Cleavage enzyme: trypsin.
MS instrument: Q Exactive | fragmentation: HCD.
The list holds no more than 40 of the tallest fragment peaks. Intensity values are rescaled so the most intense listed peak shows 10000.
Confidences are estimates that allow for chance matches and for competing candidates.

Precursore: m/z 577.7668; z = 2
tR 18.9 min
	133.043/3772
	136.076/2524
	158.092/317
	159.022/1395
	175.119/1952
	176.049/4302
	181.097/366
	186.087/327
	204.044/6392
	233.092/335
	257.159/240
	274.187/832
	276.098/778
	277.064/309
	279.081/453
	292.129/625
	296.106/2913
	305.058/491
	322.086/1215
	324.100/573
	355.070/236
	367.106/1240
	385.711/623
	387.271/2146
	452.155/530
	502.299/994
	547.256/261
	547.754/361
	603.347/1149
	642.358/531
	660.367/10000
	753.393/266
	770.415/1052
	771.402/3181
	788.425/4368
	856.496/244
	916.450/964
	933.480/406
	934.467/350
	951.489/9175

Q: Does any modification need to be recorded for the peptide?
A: Affirmative: carbamylation on the N-terminus and carbamidomethylation on C1.

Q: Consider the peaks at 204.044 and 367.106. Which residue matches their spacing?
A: The spacing of 163.062 matches tyrosine (Y), whose residue mass is 163.063.

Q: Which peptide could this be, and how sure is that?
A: (carb)-C(cam)YQGTDIVR
How sure: probable

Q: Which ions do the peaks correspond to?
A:
* 660.37 = y6
* 951.49 = y8
* 204.04 = b1
* 788.43 = y7
* 176.05 = a1
* 133.04 = C(cam) immonium
* 771.40 = y7-NH3
* 136.08 = Y immonium
* 387.27 = y3
* 175.12 = y1
* 367.11 = b2
* 603.35 = y5
* 770.42 = y7-H2O
* 502.30 = y4
* 274.19 = y2
* 292.13 = int(YQ)
* 385.71 = y7-H2O²⁺
* 642.36 = y6-H2O
* 933.48 = y8-H2O
* 934.47 = y8-NH3
* 186.09 = int(QG)
* 158.09 = y1-NH3
* 257.16 = y2-NH3

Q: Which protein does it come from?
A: ADAMTS-like protein 2 (Adamtsl2, Q7TSK7), residues 886 to 894.

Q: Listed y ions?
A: y1, y2, y3, y4, y5, y6, y7 and y8.